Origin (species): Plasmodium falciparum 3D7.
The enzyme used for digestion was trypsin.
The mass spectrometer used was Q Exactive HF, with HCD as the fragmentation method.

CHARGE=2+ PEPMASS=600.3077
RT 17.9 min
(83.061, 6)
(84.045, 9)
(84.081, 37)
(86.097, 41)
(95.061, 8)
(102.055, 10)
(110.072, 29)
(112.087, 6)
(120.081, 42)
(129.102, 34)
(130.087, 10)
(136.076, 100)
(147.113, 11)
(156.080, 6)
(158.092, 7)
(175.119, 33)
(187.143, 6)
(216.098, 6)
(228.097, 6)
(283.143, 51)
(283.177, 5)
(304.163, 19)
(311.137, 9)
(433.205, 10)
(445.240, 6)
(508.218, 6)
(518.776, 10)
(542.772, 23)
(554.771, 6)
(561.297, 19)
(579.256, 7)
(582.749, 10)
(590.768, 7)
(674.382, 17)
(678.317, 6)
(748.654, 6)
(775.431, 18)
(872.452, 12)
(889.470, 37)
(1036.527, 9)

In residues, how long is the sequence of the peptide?
Length: 9 residues.

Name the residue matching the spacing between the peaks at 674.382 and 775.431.
Taking the difference yields 101.049, in agreement with threonine (T), residue mass 101.048.

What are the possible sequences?
YFNTLKEER
Match confidence: secure

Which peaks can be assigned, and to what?
immonium E-H2O at 84.05; immonium K-NH3 at 84.08; immonium L/I at 86.10; immonium E at 102.06; immonium R-NH3 at 112.09; immonium F at 120.08; immonium Y at 136.08; y1-NH3 at 158.09; y1 at 175.12; int(NT) at 216.10; a2 at 283.14; y2 at 304.16; b2 at 311.14; y3 at 433.21; y7^2+ at 445.24; b4-H2O at 508.22; y8^2+ at 518.78; y4 at 561.30; y5 at 674.38; y6 at 775.43; y7-NH3 at 872.45; y7 at 889.47; y8 at 1036.53

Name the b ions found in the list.
b2.

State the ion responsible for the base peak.
m/z: 136.076 | Ion: immonium Y | Description: the immonium ion of tyrosine

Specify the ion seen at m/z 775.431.
The signal at m/z 775.431 corresponds to y6, namely the last 6 residues (TLKEER), charge 1+.